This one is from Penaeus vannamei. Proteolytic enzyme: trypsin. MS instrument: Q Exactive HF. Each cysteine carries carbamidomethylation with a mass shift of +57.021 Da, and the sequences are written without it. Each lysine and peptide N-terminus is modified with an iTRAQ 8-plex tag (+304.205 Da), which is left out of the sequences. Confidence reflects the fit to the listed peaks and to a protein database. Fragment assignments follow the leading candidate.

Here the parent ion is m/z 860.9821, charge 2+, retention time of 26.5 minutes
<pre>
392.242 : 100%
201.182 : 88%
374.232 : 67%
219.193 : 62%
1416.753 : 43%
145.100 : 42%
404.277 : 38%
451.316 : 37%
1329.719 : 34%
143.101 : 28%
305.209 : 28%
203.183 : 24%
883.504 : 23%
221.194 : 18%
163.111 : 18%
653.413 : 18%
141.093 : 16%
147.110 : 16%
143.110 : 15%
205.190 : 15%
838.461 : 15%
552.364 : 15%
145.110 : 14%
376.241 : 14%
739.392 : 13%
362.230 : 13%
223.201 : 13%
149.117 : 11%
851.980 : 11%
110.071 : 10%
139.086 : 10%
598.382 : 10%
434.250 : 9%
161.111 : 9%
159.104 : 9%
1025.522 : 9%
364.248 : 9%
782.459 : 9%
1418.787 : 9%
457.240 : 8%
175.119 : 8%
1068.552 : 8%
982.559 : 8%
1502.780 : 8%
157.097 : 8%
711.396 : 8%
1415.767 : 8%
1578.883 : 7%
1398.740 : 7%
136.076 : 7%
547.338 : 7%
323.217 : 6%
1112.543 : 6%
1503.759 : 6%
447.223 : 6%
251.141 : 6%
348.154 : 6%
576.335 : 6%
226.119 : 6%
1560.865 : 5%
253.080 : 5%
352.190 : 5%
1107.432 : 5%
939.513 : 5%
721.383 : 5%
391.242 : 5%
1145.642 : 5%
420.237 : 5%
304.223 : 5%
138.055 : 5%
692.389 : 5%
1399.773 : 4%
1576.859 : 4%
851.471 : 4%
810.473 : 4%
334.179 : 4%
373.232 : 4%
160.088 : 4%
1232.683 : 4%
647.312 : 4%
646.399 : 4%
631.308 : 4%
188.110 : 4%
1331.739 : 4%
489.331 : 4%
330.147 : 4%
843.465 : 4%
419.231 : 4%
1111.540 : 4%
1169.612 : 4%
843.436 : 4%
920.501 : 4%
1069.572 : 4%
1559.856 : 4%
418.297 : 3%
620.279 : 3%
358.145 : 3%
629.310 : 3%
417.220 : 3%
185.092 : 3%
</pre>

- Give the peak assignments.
  136.076: imm. Y
330.147: int. PSY-H2O
348.154: int. PSY
364.248: a1
392.242: b1
447.223: int. PSYV
451.316: y1
552.364: y2
576.335: b3
653.413: y3
711.396: a4
721.383: b4-H2O
739.392: b4
782.459: y4
838.461: b5
851.980: parent-H2O 2+
883.504: y5
939.513: b6
982.559: y6
1068.552: b7
1145.642: y7
1169.612: b8
1232.683: y8
1329.719: y9

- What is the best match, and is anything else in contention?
  #1 SPSYVTETTK: very high

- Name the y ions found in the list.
  y1, y2, y3, y4, y5, y6, y7, y8 and y9.

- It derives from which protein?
  alcohol dehydrogenase (C7M84_022645, A0A3R7MJ98), residues 142 to 151.

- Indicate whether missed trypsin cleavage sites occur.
  No.